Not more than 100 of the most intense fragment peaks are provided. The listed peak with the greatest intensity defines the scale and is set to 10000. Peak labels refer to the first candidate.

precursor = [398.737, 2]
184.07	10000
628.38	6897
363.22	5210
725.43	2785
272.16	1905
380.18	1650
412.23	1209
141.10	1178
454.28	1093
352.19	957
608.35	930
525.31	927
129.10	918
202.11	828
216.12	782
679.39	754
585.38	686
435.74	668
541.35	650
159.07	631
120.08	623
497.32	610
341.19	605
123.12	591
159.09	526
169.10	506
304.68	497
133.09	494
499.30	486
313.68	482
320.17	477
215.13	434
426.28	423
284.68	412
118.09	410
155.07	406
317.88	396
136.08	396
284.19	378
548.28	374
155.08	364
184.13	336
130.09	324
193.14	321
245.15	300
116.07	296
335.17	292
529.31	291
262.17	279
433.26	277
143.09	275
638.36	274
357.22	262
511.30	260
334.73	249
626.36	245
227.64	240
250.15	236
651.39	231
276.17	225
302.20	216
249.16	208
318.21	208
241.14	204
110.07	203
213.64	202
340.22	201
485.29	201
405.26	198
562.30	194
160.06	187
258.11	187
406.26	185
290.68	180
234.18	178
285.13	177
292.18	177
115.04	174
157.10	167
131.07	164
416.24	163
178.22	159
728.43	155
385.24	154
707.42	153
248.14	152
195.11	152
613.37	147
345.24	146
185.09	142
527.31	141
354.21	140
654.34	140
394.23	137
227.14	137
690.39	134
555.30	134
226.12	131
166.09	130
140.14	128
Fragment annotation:
- 118.09: y(1) +V
- 272.16: y(3) +PG
- 385.24: y(4) +I
- 541.35: y(5) +R
- 628.38: y(6) +S
- 725.43: y(7) +P
- 363.22: y(7)++
- 169.10: b(2) +AP
- 412.23: b(4) +SR
- 525.31: b(5) +I
- 679.39: b(7) +PG
- 157.10: y(2)-H2O
- 707.42: y(7)-H2O
- 354.21: y(7)-H2O++
- 141.10: a(2)
- 497.32: a(5)
- 651.39: a(7)
- 341.19: int PSR
- 357.22: int SRI
- 454.28: int PSRI
- 608.35: int PSRIPG
Top hit: APSRIPGV
Chance of being right: 99%
Modified residues: none
Chemical formula: C35H61N11O10
Explained intensity: 43%
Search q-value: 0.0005
Organism: Homo sapiens
Precursor neutral mass: 795.459 Da

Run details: The sample derives from Homo sapiens. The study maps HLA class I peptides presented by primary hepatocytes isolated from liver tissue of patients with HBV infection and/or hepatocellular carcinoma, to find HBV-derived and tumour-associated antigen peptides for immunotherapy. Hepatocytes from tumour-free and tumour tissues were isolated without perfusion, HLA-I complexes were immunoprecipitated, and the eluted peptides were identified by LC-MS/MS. The sample: extract: HLA-I bound peptides (immunoprecipitation). Proteolytic digestion was not part of the sample preparation. The mass spectrometer used was Orbitrap Fusion Lumos, with HCD as the fragmentation method.